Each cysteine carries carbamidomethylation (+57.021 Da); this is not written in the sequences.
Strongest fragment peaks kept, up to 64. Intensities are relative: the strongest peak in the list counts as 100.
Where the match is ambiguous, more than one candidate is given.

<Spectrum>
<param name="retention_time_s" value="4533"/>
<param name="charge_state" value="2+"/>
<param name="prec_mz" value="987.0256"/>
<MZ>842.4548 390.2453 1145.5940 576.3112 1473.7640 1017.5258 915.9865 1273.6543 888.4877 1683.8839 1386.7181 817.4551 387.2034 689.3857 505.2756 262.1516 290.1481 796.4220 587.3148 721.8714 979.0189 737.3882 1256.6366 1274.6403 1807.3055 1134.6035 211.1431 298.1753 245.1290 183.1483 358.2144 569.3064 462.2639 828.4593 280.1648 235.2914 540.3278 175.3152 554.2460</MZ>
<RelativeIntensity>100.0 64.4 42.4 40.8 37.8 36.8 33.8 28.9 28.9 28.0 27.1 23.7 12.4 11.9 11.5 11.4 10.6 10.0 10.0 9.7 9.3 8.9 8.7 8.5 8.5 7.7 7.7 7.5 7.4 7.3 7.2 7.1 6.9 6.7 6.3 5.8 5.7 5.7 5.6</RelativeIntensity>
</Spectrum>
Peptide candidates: {"AAFPLSLQQEAQIADSRK": "99%"}
Formula: C86H141N25O28; Theoretical neutral mass: 1972.0378 Da; Protein: Phospho-2-dehydro-3-deoxyheptonate aldolase, Tyr-sensitive (aroF, P00888); Position in protein: 25-42; Neutral mass: 1972.037 Da; Residues the ladder does not order: S16-K18
Fragment annotation:
183.1483 → internal PL-CO
211.1431 → internal PL
245.1290 → internal FP
262.1516 → a3
280.1648 → internal PLS-H2O
290.1481 → b3
298.1753 → internal PLS
358.2144 → internal FPL
387.2034 → b4
390.2453 → y3
505.2756 → y4
569.3064 → b6-H2O
576.3112 → y5
587.3148 → b6
689.3857 → y6
737.3882 → y13++
817.4551 → y7
828.4593 → b8
842.4548 → y15++
888.4877 → y8
915.9865 → y16++
1017.5258 → y9
1145.5940 → y10
1256.6366 → y11-NH3
1273.6543 → y11
1386.7181 → y12
1473.7640 → y13
1683.8839 → y15

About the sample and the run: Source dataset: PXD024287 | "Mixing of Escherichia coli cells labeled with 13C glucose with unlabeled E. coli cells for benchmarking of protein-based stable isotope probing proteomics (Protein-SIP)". Taxon: Escherichia coli. Sample conditions: strain: K-12; material: cell pellet; medium: M9 minimal medium with glucose. Proteins were proteolysed with trypsin. Which instrument and fragmentation? Q Exactive Plus and HCD.